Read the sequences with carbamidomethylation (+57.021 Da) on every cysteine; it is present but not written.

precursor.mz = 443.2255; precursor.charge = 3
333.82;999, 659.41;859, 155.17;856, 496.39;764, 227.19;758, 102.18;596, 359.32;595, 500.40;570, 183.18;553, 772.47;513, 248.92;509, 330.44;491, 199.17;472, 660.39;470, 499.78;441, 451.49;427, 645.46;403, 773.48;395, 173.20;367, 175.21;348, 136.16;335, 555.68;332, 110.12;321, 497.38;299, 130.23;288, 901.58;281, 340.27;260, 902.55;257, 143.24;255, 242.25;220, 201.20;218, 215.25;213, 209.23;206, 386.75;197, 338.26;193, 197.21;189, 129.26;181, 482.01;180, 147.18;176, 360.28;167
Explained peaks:
* 175.21 = y1 +R
* 359.32 = y3 +AI
* 496.39 = y4 +H
* 248.92 = y4++
* 659.41 = y5 +Y
* 330.44 = y5++
* 772.47 = y6 +I
* 386.75 = y6++
* 901.58 = y7 +E
* 451.49 = y7++
* 499.78 = y8++ +P
* 333.82 = y8+++
* 201.20 = b2 +EA
* 183.18 = b2-H2O
* 102.18 = a1
* 173.20 = a2
* 110.12 = imm H
* 136.16 = imm Y
* 360.28 = y3 iso1
* 497.38 = y4 iso1
* 660.39 = y5 iso1
Putative IDs:
- EAEPEIYHAIR	confident
Chemical formula: C59H90N16O19; Monoisotopic mass: 1326.6568 Da; Precursor mass error: -1.6 ppm; Intensity explained: 60%; Backbone bonds with an ion: 8 of 10; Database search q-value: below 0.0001; Measured neutral mass: 1326.655 Da; Residues whose order the peaks leave open: E1-A2, A9-I10

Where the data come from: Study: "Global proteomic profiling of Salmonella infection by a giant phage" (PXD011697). Experimental condition: organism: Salmonella enterica serovar Typhimurium; material: cells; medium: M9CA medium with glucose. Enzyme used for proteolysis: trypsin. The instrument used was Orbitrap Fusion Lumos. Fragments were measured at unit resolution, so match them within 0.5 m/z.